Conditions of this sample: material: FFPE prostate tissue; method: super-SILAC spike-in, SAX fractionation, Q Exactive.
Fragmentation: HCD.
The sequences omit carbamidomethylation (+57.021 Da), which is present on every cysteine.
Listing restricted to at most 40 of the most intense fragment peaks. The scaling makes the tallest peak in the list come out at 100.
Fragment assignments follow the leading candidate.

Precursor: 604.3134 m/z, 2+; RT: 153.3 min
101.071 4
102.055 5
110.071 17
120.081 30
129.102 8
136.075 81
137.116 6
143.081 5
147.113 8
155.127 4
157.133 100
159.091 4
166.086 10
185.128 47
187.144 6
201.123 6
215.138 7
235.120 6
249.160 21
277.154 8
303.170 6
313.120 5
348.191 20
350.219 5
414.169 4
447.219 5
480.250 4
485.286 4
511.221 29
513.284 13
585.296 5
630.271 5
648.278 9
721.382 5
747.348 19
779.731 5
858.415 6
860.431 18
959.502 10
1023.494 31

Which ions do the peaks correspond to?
{"y1 +F": 166.086, "y2 +M(ox)": 313.120, "y3 +T": 414.169, "y4 +P": 511.221, "y5 +H": 648.278, "y6 +V": 747.348, "y7 +I": 860.431, "y8 +Y": 1023.494, "b2 +AL": 185.128, "b3 +Y": 348.191, "y4-CH4SO": 447.219, "y5-H2O": 630.271, "y8-CH4SO": 959.502, "a2": 157.133, "internal HP": 235.120, "internal LY-CO": 249.160, "internal LY": 277.154, "internal IVH": 350.219, "internal YIVH": 513.284, "imm H": 110.071, "imm F": 120.081, "imm Y": 136.075}

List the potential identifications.
1. ALYIVHPTM(ox)F | 99%